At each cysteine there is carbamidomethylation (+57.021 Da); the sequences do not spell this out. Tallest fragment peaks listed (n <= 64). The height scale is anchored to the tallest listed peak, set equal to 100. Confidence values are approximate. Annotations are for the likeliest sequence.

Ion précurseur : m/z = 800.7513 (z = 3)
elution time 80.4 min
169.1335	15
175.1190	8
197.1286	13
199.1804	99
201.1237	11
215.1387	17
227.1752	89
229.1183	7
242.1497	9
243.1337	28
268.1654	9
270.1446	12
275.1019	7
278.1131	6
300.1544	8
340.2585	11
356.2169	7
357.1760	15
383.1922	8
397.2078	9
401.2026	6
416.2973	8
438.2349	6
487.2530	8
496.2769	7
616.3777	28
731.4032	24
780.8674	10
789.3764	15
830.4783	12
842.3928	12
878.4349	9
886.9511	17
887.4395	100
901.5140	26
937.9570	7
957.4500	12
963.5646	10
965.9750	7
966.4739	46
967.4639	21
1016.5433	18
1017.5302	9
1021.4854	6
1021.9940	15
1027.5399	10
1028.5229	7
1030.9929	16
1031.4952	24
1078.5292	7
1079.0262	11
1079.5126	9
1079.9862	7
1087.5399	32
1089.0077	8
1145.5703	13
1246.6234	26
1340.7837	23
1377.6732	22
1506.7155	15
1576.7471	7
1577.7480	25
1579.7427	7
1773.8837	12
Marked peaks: 169.1335: int(PV-CO) | 197.1286: int(PV) | 199.1804: a2 | 215.1387: int(LQ(+0.98)-CO) | 227.1752: b2 | 243.1337: int(LQ(+0.98)) | 268.1654: int(PVA) | 300.1544: int(LQ(+0.98)G) | 340.2585: b3 | 356.2169: int(LLQ(+0.98)) | 357.1760: int(AVDA) | 397.2078: int(PVAQ(+0.98)) | 401.2026: int(LQ(+0.98)GT) | 416.2973: y3 | 616.3777: y5 | 731.4032: y6 | 780.8674: y14-NH3 2+ | 789.3764: y14 2+ | 830.4783: y7 | 878.4349: y16-H2O 2+ | 887.4395: y16 2+ | 901.5140: y8 | 937.9570: y17 2+ | 957.4500: y18-H2O 2+ | 966.4739: y18 2+ | 1016.5433: y9 | 1021.9940: y19-H2O 2+ | 1030.9929: y19 2+ | 1031.4952: y19 2+ 13C | 1078.5292: y20-H2O 2+ | 1079.0262: y20-NH3 2+ | 1087.5399: y20 2+ | 1145.5703: y10 | 1246.6234: y11 | 1377.6732: y12 | 1506.7155: y13 | 1577.7480: y14 | 1773.8837: y16
Best candidate: ILLQ(+0.98)GTPVAQ(+0.98)MTEDAVDAERLK (98%)
Explained intensity: 78%; Bond coverage: 16 of 21; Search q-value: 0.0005; Source protein: Complement C3 (C3, P01024)

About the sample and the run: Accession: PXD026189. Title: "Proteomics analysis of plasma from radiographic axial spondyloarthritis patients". Taxon: Homo sapiens. Digestion: trypsin. Instrument for these spectra: Q Exactive HF.